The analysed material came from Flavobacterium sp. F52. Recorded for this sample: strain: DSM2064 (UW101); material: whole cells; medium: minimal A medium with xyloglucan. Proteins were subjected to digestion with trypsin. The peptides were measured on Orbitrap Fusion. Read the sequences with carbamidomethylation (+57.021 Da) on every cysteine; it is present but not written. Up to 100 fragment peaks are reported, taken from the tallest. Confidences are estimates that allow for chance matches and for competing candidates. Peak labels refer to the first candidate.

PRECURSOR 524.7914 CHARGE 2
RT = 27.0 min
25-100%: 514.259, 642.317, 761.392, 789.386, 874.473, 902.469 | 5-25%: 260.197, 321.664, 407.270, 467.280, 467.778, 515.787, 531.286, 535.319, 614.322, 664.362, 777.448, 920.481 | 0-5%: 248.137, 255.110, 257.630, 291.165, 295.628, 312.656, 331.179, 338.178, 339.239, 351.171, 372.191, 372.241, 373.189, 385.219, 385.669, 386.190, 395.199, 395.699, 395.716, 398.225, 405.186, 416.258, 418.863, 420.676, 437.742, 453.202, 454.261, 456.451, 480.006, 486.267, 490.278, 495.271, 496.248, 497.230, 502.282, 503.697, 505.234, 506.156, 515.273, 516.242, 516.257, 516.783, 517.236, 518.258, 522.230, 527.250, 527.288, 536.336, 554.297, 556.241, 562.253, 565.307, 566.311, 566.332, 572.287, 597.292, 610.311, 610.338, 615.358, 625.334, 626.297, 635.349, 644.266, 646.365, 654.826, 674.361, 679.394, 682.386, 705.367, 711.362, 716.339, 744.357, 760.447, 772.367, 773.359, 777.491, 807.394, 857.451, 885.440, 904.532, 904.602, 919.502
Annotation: b(2)-NH3 (255.110) | b(4)++ (257.630) | y(2) (260.197) | b(5)-H2O++ (312.656) | b(5)++ (321.664) | b(3) (385.219) | b(6)-H2O++ (386.190) | b(6)++ (395.199) | y(3) (407.270) | y(7)++ (467.280) | a(4) (486.267) | b(4)-H2O (496.248) | b(4)-NH3 (497.230) | b(4) (514.259) | precursor-H2O++ (515.787) | int LEQF (518.258) | y(4) (535.319) | a(5) (614.322) | b(5) (642.317) | y(5)-H2O (646.365) | y(5) (664.362) | a(6) (761.392) | b(6)-NH3 (772.367) | y(6) (777.448) | b(6) (789.386) | a(7) (874.473) | b(7)-NH3 (885.440) | b(7) (902.469)
Peptide matches:
1. DRLEQFLK: 99%
Modified residues: none
Chemical formula: C47H77N13O14
Share of listed intensity explained: 69%
Backbone bonds with an ion: 7 of 7
Order taken from the database: none